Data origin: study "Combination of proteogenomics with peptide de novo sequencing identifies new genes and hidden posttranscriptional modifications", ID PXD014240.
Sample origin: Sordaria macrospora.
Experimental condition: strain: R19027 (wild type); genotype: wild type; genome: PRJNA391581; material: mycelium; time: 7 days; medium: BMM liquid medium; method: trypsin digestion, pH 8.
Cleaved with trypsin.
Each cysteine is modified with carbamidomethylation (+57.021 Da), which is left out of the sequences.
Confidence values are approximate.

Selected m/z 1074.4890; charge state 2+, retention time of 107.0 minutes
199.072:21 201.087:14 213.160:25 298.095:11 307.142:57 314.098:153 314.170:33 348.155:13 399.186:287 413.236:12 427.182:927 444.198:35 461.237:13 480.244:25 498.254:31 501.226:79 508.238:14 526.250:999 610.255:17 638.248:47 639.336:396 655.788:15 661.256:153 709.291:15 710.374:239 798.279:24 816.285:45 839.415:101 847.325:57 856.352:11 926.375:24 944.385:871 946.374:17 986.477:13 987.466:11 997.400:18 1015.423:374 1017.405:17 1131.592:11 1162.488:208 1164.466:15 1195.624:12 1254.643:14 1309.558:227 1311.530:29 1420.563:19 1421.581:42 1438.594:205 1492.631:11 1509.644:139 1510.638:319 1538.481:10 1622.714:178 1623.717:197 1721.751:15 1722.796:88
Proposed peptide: TN(-17.03)DIVLAEFFAPWCGHCK [medium]
Measured neutral mass: 2146.963 Da
Fragment matches: 526.250 -> b5; 427.182 -> b4; 944.385 -> y7; 639.336 -> b6; 1015.423 -> y8; 399.186 -> a4; 710.374 -> b7; 1309.558 -> y10; 1162.488 -> y9; 1438.594 -> y11; 1623.717 -> y13 isotope; 1622.714 -> y13; 314.098 -> b3; 661.256 -> y5; 1509.644 -> y12; 839.415 -> b8; 501.226 -> y4; 307.142 -> y2; 847.325 -> y6; 638.248 -> internal-PWCGH; 1421.581 -> y11-17; 444.198 -> y3; 314.170 -> internal-LAE; 498.254 -> a5; 213.160 -> internal-IV; 798.279 -> internal-PWCGHC; 199.072 -> b2; 201.087 -> internal-AE; 508.238 -> b5-18; 461.237 -> internal-LAEF; 986.477 -> b9; 348.155 -> internal-AEF; 413.236 -> internal-VLAE; 1492.631 -> y12-17; 298.095 -> internal-HC